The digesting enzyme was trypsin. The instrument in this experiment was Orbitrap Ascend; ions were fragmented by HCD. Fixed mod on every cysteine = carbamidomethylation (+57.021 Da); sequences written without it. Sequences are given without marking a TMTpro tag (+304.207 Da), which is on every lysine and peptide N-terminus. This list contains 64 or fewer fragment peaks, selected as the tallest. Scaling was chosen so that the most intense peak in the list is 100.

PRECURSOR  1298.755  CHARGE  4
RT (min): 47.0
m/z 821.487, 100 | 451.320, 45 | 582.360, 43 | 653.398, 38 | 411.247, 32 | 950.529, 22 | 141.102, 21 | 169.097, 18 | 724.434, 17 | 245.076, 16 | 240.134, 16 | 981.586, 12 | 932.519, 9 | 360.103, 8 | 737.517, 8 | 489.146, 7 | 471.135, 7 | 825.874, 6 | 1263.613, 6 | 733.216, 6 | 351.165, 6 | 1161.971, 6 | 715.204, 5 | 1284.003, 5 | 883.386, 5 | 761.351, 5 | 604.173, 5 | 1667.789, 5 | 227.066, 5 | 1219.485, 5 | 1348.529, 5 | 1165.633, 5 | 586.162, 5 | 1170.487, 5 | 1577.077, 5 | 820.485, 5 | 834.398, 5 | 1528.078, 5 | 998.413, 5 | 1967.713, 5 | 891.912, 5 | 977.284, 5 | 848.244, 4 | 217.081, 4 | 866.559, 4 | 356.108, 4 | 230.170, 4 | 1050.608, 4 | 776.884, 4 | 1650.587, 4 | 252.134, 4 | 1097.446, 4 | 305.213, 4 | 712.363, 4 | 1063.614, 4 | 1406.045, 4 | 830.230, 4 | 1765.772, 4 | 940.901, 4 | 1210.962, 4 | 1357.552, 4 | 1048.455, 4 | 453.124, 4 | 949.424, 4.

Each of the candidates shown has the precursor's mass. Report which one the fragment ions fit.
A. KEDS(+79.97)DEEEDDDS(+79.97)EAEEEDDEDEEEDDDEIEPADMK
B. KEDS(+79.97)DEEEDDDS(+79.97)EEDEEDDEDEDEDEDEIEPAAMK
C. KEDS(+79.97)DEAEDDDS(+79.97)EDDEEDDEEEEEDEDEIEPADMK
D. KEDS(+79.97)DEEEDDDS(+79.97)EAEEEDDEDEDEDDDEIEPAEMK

(B)
Matching b and y ions: 12 for A, 19 for B, 6 for C and 12 for D.

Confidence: 99%
Peak identities:
| m/z | ion |
|---|---|
| 141.10 | int PA-CO |
| 169.10 | int PA |
| 217.08 | int ED-CO |
| 227.07 | int ED-H2O |
| 240.13 | int PAA |
| 245.08 | int ED |
| 305.21 | tag ion |
| 360.10 | int EDD |
| 411.25 | y5^2 |
| 451.32 | y1 |
| 489.15 | int EEDD |
| 582.36 | y2 |
| 653.40 | y3 |
| 712.36 | b7-H3PO4^2 |
| 724.43 | y4 |
| 737.52 | b1 |
| 761.35 | b7^2 |
| 776.88 | b8-H3PO4^2 |
| 821.49 | y5 |
| 825.87 | b8^2 |
| 834.40 | b9-H3PO4^2 |
| 866.56 | b2 |
| 883.39 | b9^2 |
| 891.91 | b10-H3PO4^2 |
| 932.52 | y6-H2O |
| 940.90 | b10^2 |
| 949.42 | b11-H3PO4^2 |
| 950.53 | y6 |
| 981.59 | b3 |
| 998.41 | b11^2 |
| 1050.61 | b4-H3PO4 |
| 1063.61 | y7 |
| 1097.45 | b13-H3PO4^2 |
| 1161.97 | b14-H3PO4^2 |
| 1165.63 | b5-H3PO4 |
| 1210.96 | b14^2 |
| 1219.49 | b15-H3PO4^2 |
| 1263.61 | b5 |
| 1284.00 | b16-H3PO4^2 |
| 1348.53 | b17-H3PO4^2 |
| 1406.05 | b18-H3PO4^2 |
| 1528.08 | b20-H3PO4^2 |
| 1667.79 | b9-H3PO4 |
| 1765.77 | b9 |